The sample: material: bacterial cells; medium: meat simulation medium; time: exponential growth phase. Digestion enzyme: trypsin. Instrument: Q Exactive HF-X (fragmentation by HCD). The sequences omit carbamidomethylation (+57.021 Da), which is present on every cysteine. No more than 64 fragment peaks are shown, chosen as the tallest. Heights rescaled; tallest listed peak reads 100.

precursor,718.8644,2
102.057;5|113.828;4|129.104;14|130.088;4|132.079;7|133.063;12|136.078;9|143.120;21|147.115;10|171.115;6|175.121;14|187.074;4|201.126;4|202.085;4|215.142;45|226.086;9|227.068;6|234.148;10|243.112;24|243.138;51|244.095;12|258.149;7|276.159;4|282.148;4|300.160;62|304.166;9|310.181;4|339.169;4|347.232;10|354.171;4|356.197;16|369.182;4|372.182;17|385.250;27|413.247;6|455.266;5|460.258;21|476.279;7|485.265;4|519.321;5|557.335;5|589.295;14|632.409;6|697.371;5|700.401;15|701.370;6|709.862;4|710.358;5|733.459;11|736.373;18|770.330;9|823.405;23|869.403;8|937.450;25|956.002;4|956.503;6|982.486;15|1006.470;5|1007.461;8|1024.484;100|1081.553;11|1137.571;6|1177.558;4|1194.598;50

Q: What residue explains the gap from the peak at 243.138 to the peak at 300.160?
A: Spacing 57.022 -> glycine (G), residue mass 57.021.

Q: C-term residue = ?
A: Arginine, i.e. R.

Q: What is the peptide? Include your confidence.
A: LEGISNSFEGVER
How sure: high

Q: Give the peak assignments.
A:
y9+ 1024.484
b3+ 300.160
b2+ 243.138
y11+ 1194.598
a2+ 215.142
a4+ 385.250
y8+ 937.450
y7+ 823.405
int GI-CO 143.120
y4+ 460.258
y6+ 736.373
y1+ 175.121
y2+ 304.166
y9-NH3+ 1007.461
int GIS 258.149
int GI 171.115
y10+ 1137.571
b4+ 413.247
prec-NH3++ 710.358
E immonium 102.057
y9-H2O+ 1006.470
y11-NH3+ 1177.558
b3-H2O+ 282.148
int EG 187.074
prec-H2O++ 709.862
int SN 202.085
int IS 201.126
Apparently also in the isolation window: NQLVLVSEDEYK (2+), giving y1+ 147.115, b2+ 243.112, y2+ 310.181, b3+ 356.197, b4+ 455.266, y6+ 770.330, y7+ 869.403, y8+ 982.486, y9+ 1081.553